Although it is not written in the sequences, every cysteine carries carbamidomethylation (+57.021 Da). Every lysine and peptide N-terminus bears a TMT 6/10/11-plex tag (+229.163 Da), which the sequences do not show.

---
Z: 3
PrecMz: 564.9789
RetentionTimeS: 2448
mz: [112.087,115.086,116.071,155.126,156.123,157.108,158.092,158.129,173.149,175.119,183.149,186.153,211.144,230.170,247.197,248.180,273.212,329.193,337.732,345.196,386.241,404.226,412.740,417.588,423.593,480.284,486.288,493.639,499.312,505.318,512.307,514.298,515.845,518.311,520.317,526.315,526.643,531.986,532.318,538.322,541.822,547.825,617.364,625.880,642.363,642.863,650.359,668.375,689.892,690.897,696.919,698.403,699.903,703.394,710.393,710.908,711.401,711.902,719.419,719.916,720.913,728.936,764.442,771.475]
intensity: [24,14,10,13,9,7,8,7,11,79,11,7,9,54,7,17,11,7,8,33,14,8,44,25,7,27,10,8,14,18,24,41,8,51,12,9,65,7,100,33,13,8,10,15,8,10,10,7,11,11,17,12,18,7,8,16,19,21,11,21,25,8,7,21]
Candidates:
1. DKS[Phospho]PGRPLER	0.90
Mods: phosphorylation on S3 | Theoretical neutral mass: 1691.9126 Da | Mass error: +1.4 ppm | Share of listed intensity explained: 41% | Bond coverage: 4 of 9 | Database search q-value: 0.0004 | Protein's organism: Homo sapiens | Precursor neutral mass: 1691.915 Da | Stretches of unproven order: K2-S3, P4-R6, P7-E9
Annotated peaks:
- y1, 175.119
- y4, 514.298
- y7²⁺, 412.740
- b1, 345.196
- y1-H2O, 157.108
- y1-NH3, 158.092
- y6-NH3, 710.393
- y7-NH3²⁺, 404.226
- y9-H3PO4²⁺, 625.880
- b3-H3PO4, 771.475
- b3-H3PO4²⁺, 386.241
- b9-H3PO4²⁺, 710.908
- parent-H3PO4³⁺, 532.318
- int(PGRPLE), 650.359
- R-NH3 immonium, 112.087
- cleaved tag, 230.170

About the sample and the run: Sample origin: Homo sapiens. The sample: material: biliary tract cancer cells; strain: KKU-100; time: 15 min; extract: Fe(III)-IMAC phosphopeptide enrichment. Proteolysis was carried out with trypsin. Data were collected on Q Exactive.